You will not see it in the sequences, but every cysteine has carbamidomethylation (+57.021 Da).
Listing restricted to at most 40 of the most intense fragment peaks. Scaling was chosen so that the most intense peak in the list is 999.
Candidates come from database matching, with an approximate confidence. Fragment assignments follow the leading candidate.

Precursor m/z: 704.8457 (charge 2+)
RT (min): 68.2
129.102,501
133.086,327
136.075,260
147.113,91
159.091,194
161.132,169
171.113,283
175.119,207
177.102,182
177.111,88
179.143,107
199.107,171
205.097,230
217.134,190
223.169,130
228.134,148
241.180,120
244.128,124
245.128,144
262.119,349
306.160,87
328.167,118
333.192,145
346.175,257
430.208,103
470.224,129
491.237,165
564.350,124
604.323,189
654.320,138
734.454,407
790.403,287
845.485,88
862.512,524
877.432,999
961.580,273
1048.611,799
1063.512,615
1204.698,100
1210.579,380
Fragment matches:
* 159.091 = imm W
* 171.113 = a2
* 175.119 = y1
* 199.107 = b2
* 217.134 = internal PF-CO
* 245.128 = internal PF
* 328.167 = b3-H2O
* 346.175 = b3
* 430.208 = internal LQMG
* 491.237 = y4
* 604.323 = y5
* 654.320 = y10^2+
* 790.403 = y6
* 877.432 = y7
* 1063.512 = y8
* 1210.579 = y9
Call: TPFWSWLQMGR, confident, 99%
PTMs: none
Formula: C67H93N17O15S
Intensity explained: 45%
Backbone bonds with an ion: 8 of 10
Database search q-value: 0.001
Taxon: Drosophila melanogaster
Measured neutral mass: 1407.677 Da
Specificity: one end was not made by the enzyme
Order not fixed by the main ion series: Q8-G10

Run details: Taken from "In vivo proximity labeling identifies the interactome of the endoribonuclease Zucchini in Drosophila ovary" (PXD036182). The sample material stems from Drosophila melanogaster. Recorded for this sample: material: ovary; extract: streptavidin-enriched biotinylated peptides. The protease here was trypsin. The measurements used Orbitrap Eclipse as the mass spectrometer and HCD for fragmentation.